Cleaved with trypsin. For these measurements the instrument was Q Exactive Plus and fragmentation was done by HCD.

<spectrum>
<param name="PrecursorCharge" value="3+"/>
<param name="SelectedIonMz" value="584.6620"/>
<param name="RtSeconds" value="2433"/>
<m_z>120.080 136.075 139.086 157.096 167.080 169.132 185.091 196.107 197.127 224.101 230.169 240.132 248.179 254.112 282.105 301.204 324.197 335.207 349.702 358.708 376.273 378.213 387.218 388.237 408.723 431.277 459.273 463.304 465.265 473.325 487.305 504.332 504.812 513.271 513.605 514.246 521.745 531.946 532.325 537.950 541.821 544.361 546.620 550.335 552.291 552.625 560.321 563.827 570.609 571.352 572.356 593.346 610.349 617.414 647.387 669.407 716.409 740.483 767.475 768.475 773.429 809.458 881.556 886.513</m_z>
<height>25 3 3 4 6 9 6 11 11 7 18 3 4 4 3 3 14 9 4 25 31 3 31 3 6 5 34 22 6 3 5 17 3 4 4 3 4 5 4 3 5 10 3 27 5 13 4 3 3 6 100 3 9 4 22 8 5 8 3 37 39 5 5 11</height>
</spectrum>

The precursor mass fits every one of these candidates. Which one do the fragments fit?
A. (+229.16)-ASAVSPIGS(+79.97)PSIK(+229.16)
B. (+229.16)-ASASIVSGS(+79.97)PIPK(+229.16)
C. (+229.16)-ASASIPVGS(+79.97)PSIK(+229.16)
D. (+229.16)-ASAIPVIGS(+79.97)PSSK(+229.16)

(+229.16)-ASAIPVIGS(+79.97)PSSK(+229.16), labeled D. Matched b and y ion counts: 4 for A, 5 for B, 4 for C and 12 for D.

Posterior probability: 99%
Fragment assignments: {"157.096": "int(PS-CO)", "167.080": "int(PS-H2O)", "169.132": "int(PV-CO)", "185.091": "int(PS)", "197.127": "int(PV)", "230.169": "whole tag", "301.204": "b1", "324.197": "y4^2", "358.708": "y5-H3PO4^2", "376.273": "y1", "387.218": "y6-H3PO4^2", "388.237": "b2", "431.277": "a3", "459.273": "b3", "463.304": "y2", "532.325": "y3-H2O", "541.821": "y9-H3PO4^2", "544.361": "a4", "550.335": "y3", "572.356": "b4", "647.387": "y4", "669.407": "b5", "716.409": "y5-H3PO4", "740.483": "a6", "768.475": "b6", "773.429": "y6-H3PO4", "881.556": "b7", "886.513": "y7-H3PO4"}